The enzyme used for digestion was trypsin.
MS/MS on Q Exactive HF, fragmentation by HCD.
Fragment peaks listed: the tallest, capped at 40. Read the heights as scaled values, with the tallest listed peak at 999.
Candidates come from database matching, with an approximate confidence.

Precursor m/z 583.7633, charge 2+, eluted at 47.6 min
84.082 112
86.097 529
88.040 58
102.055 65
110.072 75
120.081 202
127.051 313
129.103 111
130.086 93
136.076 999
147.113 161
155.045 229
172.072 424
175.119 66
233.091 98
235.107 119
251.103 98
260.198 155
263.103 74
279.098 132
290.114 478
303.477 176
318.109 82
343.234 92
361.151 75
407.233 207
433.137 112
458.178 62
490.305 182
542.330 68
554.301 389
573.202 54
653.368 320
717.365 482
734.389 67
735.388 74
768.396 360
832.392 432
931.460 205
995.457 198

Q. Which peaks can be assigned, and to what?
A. 84.082 immonium K-NH3, 86.097 immonium L/I, 88.040 immonium D, 120.081 immonium F, 129.103 y1-H2O, 130.086 y1-NH3, 136.076 immonium Y, 147.113 y1, 155.045 b2-NH3, 172.072 b2, 251.103 YD-CO internal, 260.198 y2, 279.098 YD internal, 318.109 b3-NH3, 343.234 y3-CH4SO, 407.233 y3, 433.137 b4-NH3, 458.178 YFM[+15.9949] internal, 490.305 y4-CH4SO, 554.301 y4, 573.202 DYFM[+15.9949] internal, 653.368 y5-CH4SO, 717.365 y5, 768.396 y6-CH4SO, 832.392 y6, 931.460 y7-CH4SO, 995.457 y7

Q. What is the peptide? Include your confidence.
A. GNYDYFM[+15.9949]LK
Confidence: 0.99